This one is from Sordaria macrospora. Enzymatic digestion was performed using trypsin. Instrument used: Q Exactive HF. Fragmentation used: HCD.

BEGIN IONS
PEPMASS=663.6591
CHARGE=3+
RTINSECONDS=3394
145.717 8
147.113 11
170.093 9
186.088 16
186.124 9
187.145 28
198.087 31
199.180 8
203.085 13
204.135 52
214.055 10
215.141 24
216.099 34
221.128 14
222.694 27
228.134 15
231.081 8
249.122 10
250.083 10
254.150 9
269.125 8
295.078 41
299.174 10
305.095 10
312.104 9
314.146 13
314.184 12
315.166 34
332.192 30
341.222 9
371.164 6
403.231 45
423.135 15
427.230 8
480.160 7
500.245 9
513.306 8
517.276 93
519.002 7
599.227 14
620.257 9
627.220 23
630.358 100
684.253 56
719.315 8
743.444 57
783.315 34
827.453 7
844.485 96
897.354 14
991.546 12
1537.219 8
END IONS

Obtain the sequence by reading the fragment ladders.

The precursor m/z of 663.6591 at charge 3+ translates to a neutral mass of 1987.955 Da.

The y series is read from the C-terminus and starts from water plus a proton (19.018):
y1 147.113: +128.095 = K
y2 204.135: +57.022 = G
y3 332.192: +128.057 = Q
y4 403.231: +71.039 = A
y5 517.276: +114.045 = N
y6 630.358: +113.082 = L/I
y7 743.444: +113.086 = L/I
y8 844.485: +101.041 = T
y9 991.546: +147.061 = F
Spacing between the final y ion and MH+: 997.42 = residues not identified by this step

b ladder from the N-terminus, baseline proton = 1.007:
b2 295.078: +294.071 = perhaps M(+15.99) + M(+15.99)
b3 423.135: +128.057 = Q
b4 480.160: +57.025 = G
b5 627.220: +147.060 = F
b6 684.253: +57.033 = G
b7 783.315: +99.062 = V
b8 897.354: +114.039 = N

b 897.354 plus y 991.546 differs from the neutral mass plus two protons by 101.07 = T

These steps get as far as {294.071}QGFGVNTFTLLNAQGK, leaving the gaps open. L = Leu or Ile.

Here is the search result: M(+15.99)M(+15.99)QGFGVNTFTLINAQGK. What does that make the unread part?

294.071: M(+15.99)M(+15.99), 294.071 by calculation
Total: 1987.950 Da calculated, 1987.955 Da from the precursor.

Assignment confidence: secure
What each peak is:
147.113 → y1
186.088 → int QG
186.124 → y2-H2O
187.145 → int TL-CO
198.087 → int NT-H2O
204.135 → y2
215.141 → int TL
216.099 → int NT
221.128 → int TF-CO
228.134 → int IN
231.081 → b2-CH4SO
249.122 → int TF
295.078 → b2
299.174 → int INA
314.146 → int NAQ
314.184 → y3-H2O
315.166 → y3-NH3
332.192 → y3
403.231 → y4
423.135 → b3
427.230 → int INAQ
480.160 → b4
500.245 → y5-NH3
517.276 → y5
627.220 → b5
630.358 → y6
684.253 → b6
719.315 → b7-CH4SO
743.444 → y7
783.315 → b7
827.453 → y8-NH3
844.485 → y8
897.354 → b8
991.546 → y9